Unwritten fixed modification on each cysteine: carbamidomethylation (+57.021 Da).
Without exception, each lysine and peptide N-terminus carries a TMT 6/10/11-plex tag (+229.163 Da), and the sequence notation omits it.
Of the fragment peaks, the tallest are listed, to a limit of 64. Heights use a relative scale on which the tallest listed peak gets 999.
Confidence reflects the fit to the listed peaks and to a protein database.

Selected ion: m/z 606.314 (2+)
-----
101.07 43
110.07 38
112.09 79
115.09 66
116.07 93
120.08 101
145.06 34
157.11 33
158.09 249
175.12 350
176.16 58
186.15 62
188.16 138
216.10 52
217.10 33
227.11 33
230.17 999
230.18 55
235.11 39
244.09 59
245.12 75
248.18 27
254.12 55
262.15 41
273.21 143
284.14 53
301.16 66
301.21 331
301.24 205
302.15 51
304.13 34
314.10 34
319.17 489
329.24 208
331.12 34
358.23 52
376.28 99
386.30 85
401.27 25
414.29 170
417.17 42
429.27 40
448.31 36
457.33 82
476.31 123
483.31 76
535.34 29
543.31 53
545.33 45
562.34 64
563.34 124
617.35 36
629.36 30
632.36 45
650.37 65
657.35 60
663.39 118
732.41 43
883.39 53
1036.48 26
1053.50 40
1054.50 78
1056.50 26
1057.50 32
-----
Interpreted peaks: 175.12 (y1 +R); 262.15 (y2 +S); 319.17 (y3 +G); 883.39 (y8); 329.24 (b1 +V); 476.31 (b2 +F); 563.34 (b3 +S); 650.37 (b4 +S); 157.11 (y1-18); 158.09 (y1-17); 245.12 (y2-17); 301.16 (y3-18); 302.15 (y3-17); 417.17 (y4-17); 545.33 (b3-18); 632.36 (b4-18); 301.24 (a1); 448.31 (a2); 535.34 (a3); 331.12 (int SQD); 101.07 (immonium Q); 112.09 (immonium R-17); 120.08 (immonium F); 230.17 (intact tag)
ID: VFSSQDGSR
Confidence: 0.99
Chemical formula: C48[13C]4H83N14[15N]O18 | Intensity explained: 57% | Source protein: Autophagy-related 18a, isoform E (Atg18a, M9PER1) | Position in protein: 210-218 | Organism: Drosophila melanogaster | Observed mass: 1210.613 Da

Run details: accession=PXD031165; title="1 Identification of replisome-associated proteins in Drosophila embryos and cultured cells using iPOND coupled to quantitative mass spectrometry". The biological source of the sample is Drosophila melanogaster. Proteolysis was carried out with trypsin. The data were collected using HCD fragmentation.